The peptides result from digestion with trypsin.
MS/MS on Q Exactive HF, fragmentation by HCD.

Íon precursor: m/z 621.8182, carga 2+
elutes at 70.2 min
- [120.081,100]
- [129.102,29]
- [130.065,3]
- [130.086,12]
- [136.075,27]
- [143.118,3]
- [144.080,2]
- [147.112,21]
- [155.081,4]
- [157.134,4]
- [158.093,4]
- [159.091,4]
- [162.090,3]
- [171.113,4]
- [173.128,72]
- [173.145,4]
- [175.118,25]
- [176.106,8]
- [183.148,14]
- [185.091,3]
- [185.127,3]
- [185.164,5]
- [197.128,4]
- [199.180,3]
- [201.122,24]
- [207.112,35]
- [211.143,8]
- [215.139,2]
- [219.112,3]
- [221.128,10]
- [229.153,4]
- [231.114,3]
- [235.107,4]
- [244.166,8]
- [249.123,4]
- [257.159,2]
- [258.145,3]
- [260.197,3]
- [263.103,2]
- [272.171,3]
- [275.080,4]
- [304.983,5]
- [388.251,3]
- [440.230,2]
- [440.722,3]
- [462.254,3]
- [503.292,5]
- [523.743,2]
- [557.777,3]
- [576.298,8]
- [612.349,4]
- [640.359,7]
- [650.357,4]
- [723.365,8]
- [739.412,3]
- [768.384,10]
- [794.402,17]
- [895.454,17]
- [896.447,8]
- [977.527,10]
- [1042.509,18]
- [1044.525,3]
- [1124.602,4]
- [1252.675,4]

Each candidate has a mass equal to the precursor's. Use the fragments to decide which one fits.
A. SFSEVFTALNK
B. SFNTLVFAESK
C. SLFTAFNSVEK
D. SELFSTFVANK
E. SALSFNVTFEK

Answer: C
Count of matched b and y ions: 2 for A, 2 for B, 8 for C, 1 for D and 1 for E.

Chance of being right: 99%
Peaks accounted for: 147.112: y1; 462.254: y4; 576.298: y5; 723.365: y6; 794.402: y7; 895.454: y8; 1042.509: y9; 201.122: b2; 129.102: y1-H2O; 130.086: y1-NH3; 258.145: y2-H2O; 173.128: a2; 219.112: internal AF; 221.128: internal FT-CO; 231.114: internal FT-H2O; 249.123: internal FT; 120.081: immonium F